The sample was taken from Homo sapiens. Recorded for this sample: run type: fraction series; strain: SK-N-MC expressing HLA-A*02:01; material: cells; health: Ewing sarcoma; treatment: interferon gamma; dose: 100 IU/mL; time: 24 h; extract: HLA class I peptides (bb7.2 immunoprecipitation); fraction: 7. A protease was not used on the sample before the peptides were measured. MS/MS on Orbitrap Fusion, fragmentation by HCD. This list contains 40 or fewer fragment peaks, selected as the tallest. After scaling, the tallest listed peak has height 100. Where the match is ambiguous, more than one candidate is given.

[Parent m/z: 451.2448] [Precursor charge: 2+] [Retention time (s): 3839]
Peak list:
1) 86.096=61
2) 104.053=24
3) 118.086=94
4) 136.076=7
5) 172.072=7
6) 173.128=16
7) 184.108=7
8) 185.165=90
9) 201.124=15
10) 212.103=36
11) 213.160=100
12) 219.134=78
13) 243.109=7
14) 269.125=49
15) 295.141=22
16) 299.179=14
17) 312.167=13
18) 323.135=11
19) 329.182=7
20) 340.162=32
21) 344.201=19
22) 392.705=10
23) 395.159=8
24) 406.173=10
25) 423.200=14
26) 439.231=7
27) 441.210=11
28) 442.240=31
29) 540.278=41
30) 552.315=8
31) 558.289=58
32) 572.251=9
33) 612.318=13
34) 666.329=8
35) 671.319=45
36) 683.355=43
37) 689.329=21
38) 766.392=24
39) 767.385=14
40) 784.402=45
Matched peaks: y1 +V 118.086, y2 +T 219.134, y6 558.289, y7 +M 689.329, b2 +VL 213.160, b3 +M 344.201, b6 +PNG 612.318, b7 +A 683.355, b8 +T 784.402, y2-H2O 201.124, y4-H2O 329.182, y6-H2O 540.278, y7-H2O 671.319, b7-NH3 666.329, b8-H2O 766.392, a2 185.165, prec-H2O^2 442.240, int. NG 172.072, int. PN-CO 184.108, int. PN 212.103, int. NGA 243.109, int. PNG 269.125, int. PNGA 340.162, int. PNGAT 441.210, imm. L/I 86.096, imm. M 104.053
Putative peptide: VLMPNGATV, 0.99
Monoisotopic mass: 900.4739 Da; Intensity explained: 86%; Cleavages seen: 5 of 8; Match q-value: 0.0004; Measured neutral mass: 900.475 Da